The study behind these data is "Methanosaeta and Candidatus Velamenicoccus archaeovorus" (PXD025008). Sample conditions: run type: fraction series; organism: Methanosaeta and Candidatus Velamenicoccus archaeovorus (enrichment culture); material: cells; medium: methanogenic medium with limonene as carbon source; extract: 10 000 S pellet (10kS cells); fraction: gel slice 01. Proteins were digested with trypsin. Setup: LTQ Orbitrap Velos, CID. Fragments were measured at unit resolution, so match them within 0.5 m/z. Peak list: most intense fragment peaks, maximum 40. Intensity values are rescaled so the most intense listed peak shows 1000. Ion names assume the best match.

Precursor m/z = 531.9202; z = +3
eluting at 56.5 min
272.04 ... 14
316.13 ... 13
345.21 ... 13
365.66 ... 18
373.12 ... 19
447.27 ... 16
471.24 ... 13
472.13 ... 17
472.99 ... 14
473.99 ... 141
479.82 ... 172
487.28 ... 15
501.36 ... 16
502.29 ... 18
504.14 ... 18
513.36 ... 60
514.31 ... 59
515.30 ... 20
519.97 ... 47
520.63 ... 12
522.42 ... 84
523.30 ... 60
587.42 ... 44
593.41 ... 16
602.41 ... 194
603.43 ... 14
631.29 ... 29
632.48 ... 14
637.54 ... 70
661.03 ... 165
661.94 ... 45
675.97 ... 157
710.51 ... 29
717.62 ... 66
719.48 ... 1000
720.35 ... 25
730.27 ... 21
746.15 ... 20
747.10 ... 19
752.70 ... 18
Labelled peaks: {"b5": 522.42, "y10^2+": 602.41, "y5": 631.29, "y5 iso1": 632.48, "y11^2+": 675.97, "y12^2+": 719.48, "y6": 730.27}
Peptide call: GVSFMENVVDFHGR
How sure: very high
Molecular formula: C70H104N20O21S; Error: -1.1 ppm; Observed mass: 1592.739 Da; Residues whose order the peaks leave open: G1-V2, E6-V8, D10-R14